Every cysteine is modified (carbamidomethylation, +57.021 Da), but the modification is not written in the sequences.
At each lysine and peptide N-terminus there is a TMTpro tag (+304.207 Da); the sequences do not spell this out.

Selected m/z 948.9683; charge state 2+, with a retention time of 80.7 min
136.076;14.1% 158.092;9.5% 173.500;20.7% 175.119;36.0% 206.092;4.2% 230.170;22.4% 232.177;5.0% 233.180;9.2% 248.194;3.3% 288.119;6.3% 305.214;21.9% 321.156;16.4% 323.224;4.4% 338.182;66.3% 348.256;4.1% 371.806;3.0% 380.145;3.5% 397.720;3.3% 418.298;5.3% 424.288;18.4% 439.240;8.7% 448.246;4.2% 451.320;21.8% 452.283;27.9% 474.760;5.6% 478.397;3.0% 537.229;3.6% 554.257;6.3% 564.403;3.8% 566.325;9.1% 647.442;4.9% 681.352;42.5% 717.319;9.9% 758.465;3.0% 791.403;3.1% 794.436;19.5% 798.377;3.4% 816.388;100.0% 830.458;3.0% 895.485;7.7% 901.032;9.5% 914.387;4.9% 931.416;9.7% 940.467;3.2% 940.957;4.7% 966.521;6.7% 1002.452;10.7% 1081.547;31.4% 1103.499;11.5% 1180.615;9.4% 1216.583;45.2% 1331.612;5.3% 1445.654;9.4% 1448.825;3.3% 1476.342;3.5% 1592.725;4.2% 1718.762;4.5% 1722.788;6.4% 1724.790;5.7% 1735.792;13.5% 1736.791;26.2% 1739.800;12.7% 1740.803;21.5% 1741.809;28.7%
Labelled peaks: 175.119 y1 +R | 338.182 y2 +Y | 554.257 y4 +SE | 717.319 y5 +Y | 816.388 y6 +V | 931.416 y7 +D | 1002.452 y8 +A | 1103.499 y9 +T | 1216.583 y10 +I | 1331.612 y11 +D | 1445.654 y12 +N | 452.283 b1 +F | 566.325 b2 +N | 681.352 b3 +D | 794.436 b4 +I | 895.485 b5 +T | 966.521 b6 +A | 1081.547 b7 +D | 1180.615 b8 +V | 158.092 y1-NH3 | 321.156 y2-NH3 | 537.229 y4-NH3 | 798.377 y6-H2O | 914.387 y7-NH3 | 424.288 a1 | 288.119 TAD internal | 380.145 YSE internal | 136.076 imm Y | 305.214 whole tag
Candidates, best first:
  FNDITADVYSEYR, 99%
Mods: only the fixed ones
Error: -0.3 ppm
Share of listed intensity explained: 66%
Precursor neutral mass: 1895.922 Da
Order not fixed by the main ion series: S10-E11

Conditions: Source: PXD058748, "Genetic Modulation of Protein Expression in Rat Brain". Source organism: Rattus norvegicus. Conditions of this sample: material: whole brain. The peptides result from digestion with trypsin. Acquisition details: instrument Orbitrap Fusion, fragmentation HCD.